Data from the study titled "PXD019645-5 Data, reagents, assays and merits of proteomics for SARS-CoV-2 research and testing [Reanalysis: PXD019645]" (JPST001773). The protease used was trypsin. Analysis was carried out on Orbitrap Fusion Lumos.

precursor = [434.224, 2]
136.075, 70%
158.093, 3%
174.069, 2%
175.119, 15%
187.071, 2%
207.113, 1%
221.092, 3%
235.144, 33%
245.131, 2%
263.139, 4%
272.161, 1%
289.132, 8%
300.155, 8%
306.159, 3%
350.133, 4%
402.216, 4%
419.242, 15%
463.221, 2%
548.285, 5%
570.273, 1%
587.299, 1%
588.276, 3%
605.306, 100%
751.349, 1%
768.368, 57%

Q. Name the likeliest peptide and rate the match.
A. VYGELMR [99%]

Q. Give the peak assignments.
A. {"175.119": "y1", "306.159": "y2", "419.242": "y3", "548.285": "y4", "605.306": "y5", "768.368": "y6", "263.139": "b2", "158.093": "y1-NH3", "289.132": "y2-NH3", "402.216": "y3-NH3", "587.299": "y5-H2O", "588.276": "y5-NH3", "751.349": "y6-NH3", "245.131": "b2-H2O", "235.144": "a2", "187.071": "int GE", "221.092": "int YG", "300.155": "int GEL", "350.133": "int YGE", "463.221": "int YGEL", "136.075": "imm(Y)"}

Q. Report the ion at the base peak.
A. The peak at m/z 605.306 is assigned to y5, which represents the last 5 residues (GELMR), charge 1+.

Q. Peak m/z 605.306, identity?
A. Assignment for m/z 605.306: y5, i.e. the last 5 residues (GELMR), charge 1+.